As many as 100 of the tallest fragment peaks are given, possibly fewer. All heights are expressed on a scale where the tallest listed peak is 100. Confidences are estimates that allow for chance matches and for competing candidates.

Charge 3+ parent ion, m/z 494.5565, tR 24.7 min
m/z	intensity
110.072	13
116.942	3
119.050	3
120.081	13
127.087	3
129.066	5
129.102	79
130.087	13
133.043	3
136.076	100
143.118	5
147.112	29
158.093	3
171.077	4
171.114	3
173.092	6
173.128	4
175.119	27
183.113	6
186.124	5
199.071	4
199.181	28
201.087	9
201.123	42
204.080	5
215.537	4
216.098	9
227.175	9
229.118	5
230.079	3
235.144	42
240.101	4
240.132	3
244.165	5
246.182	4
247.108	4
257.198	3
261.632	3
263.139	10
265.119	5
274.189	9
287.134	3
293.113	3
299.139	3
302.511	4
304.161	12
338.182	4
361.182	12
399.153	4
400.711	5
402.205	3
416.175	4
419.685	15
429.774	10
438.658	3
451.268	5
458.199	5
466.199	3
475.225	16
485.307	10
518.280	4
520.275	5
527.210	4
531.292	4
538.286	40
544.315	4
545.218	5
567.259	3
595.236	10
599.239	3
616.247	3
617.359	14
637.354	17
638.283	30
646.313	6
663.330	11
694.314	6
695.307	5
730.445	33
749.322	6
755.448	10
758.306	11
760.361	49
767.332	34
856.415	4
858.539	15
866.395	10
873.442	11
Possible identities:
- AETNEAVEYNGER | 99%
Mods: none
Formula: C60H92N18O26
Calculated mass: 1480.6430 Da
Precursor mass error: +3.1 ppm
Share of listed intensity explained: 29%
Species: Nasonia vitripennis
Neutral mass: 1480.648 Da
Order not fixed by the main ion series: A1-E2, T3-N4
Fragment assignments: y1 (175.119), y2 (304.161), y3 (361.182), y4 (475.225), y5 (638.283), y6 (767.332), y7 (866.395), b2 (201.087), b4 (416.175), b5 (545.218), b6 (616.247), y1-NH3 (158.093), y2-NH3 (287.134), y4-NH3 (458.199), y6-H2O (749.322), b4-NH3 (399.153), b5-H2O (527.210), b6-NH3 (599.239), a2 (173.092), Imm-Y (136.076)

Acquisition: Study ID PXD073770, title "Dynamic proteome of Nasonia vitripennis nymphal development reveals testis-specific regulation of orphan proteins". The sample comes from Nasonia vitripennis. Protease for the digest: trypsin. MS used: Q Exactive HF.